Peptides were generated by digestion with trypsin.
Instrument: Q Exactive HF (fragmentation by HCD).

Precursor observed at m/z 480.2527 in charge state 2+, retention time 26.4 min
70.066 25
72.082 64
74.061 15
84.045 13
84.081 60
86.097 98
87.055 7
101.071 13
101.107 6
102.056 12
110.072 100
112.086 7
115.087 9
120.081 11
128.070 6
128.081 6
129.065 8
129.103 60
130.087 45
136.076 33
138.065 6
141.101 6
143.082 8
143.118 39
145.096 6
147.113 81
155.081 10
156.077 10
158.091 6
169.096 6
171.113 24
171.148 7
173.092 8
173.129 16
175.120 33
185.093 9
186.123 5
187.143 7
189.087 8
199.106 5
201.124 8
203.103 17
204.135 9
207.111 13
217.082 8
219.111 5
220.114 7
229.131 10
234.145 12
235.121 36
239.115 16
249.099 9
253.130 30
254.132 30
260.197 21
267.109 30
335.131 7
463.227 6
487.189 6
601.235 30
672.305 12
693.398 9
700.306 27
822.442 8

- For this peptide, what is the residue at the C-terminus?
  Lysine, written K.

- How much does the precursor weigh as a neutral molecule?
  958.491 Da, from (m/z − 1.00728) × 2.

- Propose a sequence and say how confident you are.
  HEYGNVIK
Confidence in the match: 0.99

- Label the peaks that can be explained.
  Imm-V: 72.082
Imm-E-H2O: 84.045
Imm-K-NH3: 84.081
Imm-L/I: 86.097
Imm-N: 87.055
Imm-K: 101.107
Imm-E: 102.056
Imm-H: 110.072
y1-H2O: 129.103
y1-NH3: 130.087
Imm-Y: 136.076
y1: 147.113
a2: 239.115
b2-H2O: 249.099
y2: 260.197
b2: 267.109
b4: 487.189
b5: 601.235
y6: 693.398
b6: 700.306
y7: 822.442

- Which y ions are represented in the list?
  y1, y2, y6 and y7.

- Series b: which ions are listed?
  b2, b4, b5 and b6.

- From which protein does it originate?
  Pleiotropic regulator 1 (plrg-1, G5EEL2, Caenorhabditis elegans), residues 72 to 79.

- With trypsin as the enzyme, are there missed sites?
  It has none.